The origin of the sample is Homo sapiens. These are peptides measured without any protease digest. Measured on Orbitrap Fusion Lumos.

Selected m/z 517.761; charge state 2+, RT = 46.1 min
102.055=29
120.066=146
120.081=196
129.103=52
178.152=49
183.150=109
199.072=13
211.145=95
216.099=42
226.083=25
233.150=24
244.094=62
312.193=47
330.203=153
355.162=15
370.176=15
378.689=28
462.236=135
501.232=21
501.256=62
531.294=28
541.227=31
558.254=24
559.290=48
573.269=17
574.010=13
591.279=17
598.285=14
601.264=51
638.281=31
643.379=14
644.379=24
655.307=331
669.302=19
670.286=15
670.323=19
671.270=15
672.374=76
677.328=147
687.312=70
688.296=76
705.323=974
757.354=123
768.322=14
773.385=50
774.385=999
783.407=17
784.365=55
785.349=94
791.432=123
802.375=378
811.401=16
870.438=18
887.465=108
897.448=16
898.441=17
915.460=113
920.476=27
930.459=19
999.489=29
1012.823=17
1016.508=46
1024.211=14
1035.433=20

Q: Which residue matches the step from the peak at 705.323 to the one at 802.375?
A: The distance between the peaks is 97.052, which fits the residue mass of proline (P), 97.053.

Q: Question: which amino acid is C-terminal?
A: That is threonine (T).

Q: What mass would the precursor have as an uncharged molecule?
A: Neutral mass = 2 × (m/z − 1.00728) = 1033.507 Da.

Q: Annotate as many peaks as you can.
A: y1 +T at 120.066 | y2 +I at 233.150 | y3 +P at 330.203 | y7 at 791.432 | y8 +E at 920.476 | b2 +NE at 244.094 | b4 +KE at 501.232 | b5 +G at 558.254 | b6 +F at 705.323 | b7 +P at 802.375 | b8 +I at 915.460 | y1-H2O at 102.055 | y3-H2O at 312.193 | b2-H2O at 226.083 | b3-NH3 at 355.162 | b5-NH3 at 541.227 | b6-H2O at 687.312 | b6-NH3 at 688.296 | b7-H2O at 784.365 | b7-NH3 at 785.349 | b8-H2O at 897.448 | b8-NH3 at 898.441 | a2 at 216.099 | a6 at 677.328 | a7 at 774.385 | a8 at 887.465 | int PI-CO at 183.150 | int PI at 211.145 | int KEGF at 462.236 | imm. F at 120.081

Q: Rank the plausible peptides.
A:
1. NEKEGFPIT [very high]

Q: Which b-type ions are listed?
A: b2, b4, b5, b6, b7 and b8.